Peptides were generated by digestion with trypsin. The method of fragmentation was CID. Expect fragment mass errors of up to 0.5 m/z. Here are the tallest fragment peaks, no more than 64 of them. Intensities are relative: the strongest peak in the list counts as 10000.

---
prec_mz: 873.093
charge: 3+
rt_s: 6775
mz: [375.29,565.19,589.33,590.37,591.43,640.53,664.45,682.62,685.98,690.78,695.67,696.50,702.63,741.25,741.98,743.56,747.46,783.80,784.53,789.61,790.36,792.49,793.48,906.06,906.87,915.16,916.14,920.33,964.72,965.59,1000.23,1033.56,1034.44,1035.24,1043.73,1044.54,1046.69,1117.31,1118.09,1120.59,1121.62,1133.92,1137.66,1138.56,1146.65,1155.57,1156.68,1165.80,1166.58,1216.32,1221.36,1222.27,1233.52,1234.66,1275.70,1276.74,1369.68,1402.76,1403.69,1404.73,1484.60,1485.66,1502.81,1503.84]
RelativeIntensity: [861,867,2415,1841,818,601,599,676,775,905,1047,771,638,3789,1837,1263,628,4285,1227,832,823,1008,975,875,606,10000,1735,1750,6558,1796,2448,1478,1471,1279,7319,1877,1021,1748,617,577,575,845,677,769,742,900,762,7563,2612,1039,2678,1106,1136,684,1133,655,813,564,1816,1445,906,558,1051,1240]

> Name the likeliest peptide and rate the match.
VSTPM(+15.99)SAVGASDQHSILQQVMEGTK (near certain, 99%)

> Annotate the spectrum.
- y17^2, 915.16
- y22^2, 1165.80
- y20^2, 1043.73
- y18^2, 964.72
- b16-18^2, 783.80
- y19^2, 1000.23
- y8, 920.33
- y21^2, 1117.31
- y9, 1033.56
- y11, 1233.52
- y23^2, 1216.32
- y7, 792.49
- y17-18^2, 906.06
- y5, 565.19
- y12^2, 685.98
- y10, 1146.65
- y11+i, 1234.66
- y6, 664.45